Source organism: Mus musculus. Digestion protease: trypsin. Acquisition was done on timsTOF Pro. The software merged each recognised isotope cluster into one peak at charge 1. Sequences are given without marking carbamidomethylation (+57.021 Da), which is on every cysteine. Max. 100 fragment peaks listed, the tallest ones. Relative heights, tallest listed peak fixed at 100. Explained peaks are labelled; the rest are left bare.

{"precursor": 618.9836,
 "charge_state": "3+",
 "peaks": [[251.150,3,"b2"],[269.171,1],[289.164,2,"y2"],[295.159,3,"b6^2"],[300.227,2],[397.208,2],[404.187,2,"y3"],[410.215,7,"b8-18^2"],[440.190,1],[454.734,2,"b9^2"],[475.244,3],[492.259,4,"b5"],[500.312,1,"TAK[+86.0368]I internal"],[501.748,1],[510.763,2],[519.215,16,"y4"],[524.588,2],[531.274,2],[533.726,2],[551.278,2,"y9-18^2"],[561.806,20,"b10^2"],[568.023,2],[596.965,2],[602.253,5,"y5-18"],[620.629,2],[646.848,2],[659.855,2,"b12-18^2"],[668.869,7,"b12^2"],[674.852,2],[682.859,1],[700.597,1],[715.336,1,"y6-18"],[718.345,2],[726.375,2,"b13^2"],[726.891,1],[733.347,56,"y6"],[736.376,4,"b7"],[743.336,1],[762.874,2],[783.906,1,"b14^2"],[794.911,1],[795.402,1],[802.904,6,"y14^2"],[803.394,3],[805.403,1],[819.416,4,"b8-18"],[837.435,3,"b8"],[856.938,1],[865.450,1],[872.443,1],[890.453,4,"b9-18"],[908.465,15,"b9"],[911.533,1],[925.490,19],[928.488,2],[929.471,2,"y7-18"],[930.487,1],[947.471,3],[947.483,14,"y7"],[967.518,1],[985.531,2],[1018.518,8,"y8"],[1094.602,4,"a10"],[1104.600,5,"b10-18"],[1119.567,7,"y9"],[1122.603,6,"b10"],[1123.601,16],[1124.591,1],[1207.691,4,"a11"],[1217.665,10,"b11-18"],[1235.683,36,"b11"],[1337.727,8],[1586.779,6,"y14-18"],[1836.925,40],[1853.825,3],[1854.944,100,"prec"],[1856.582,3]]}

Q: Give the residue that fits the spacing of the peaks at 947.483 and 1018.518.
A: That is a gap of 71.035, so it matches alanine (A) (residue mass 71.037).

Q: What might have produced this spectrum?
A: HIPGSPFTAK[+86.0368]ITDDNR (prob. 0.90)

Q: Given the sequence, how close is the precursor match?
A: The calculated m/z equals 618.9830; accordingly, the error equals +1.0 ppm.

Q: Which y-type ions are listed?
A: y2, y3, y4, y6, y7, y8, y9 and y14.

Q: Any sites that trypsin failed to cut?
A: None.